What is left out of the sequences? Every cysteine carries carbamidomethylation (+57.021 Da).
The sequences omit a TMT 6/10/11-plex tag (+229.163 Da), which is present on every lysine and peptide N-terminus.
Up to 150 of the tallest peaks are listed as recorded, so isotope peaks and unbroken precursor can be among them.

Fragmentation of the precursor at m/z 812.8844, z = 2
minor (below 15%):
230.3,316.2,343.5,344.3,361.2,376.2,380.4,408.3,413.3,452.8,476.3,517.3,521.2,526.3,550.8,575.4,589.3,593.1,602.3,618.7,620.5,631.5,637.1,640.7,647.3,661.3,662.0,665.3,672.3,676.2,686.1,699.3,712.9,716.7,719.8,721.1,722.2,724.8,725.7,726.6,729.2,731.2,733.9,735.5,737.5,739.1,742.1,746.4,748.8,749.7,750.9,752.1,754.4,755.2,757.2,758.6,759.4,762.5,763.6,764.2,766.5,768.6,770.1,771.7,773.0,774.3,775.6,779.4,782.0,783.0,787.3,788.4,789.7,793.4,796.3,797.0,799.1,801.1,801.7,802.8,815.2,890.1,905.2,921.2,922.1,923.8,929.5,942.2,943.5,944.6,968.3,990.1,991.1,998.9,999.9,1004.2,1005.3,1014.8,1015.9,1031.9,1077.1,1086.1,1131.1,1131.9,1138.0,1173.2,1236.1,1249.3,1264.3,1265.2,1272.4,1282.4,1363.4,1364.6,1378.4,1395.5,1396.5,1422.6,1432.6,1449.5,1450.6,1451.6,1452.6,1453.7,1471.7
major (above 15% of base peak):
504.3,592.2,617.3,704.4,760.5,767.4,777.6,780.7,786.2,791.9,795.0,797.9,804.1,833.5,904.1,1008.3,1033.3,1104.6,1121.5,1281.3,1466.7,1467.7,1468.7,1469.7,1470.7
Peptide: NCLSEAEACVSR, 0.99
Modifications: only the fixed ones | Formula: C61[13C]4H110N19[15N]O24S2 | Error: -0.3 ppm | Share of listed intensity explained: 37% | Source protein: Lysine-specific demethylase 5C (KDM5C, P41229) | Location: 817-828 | Measured neutral mass: 1623.754 Da | Stretches of unproven order: A6-E7, C9-V10
Fragment assignments:
804.1: precursor-H2O^2
1033.3: b7
592.2: y5
1008.3: y9
833.5: b5
617.3: b3
1104.6: b8
1121.5: y10
504.3: b2
1281.3: y11
704.4: b4
344.3: b1
476.3: a2
921.2: y8
1450.6: b11
774.3: y7-H2O
589.3: a3
593.1: y5+i
1363.4: b10
1282.4: y11+i
1451.6: b11+i
521.2: y4
316.2: a1
1432.6: b11-H2O
922.1: y8+i
1364.6: b10+i

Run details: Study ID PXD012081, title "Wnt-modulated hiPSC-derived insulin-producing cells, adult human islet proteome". Species: Homo sapiens. Recorded for this sample: run type: fraction series; material: hiPSC-derived pancreatic endocrine cells and adult pancreatic islets (mixed in TMT pool); extract: basic pH reversed-phase peptide fraction. Cleavage enzyme: trypsin. Acquisition: CID on Orbitrap Fusion. The fragment scans are low resolution (about ±0.5 m/z).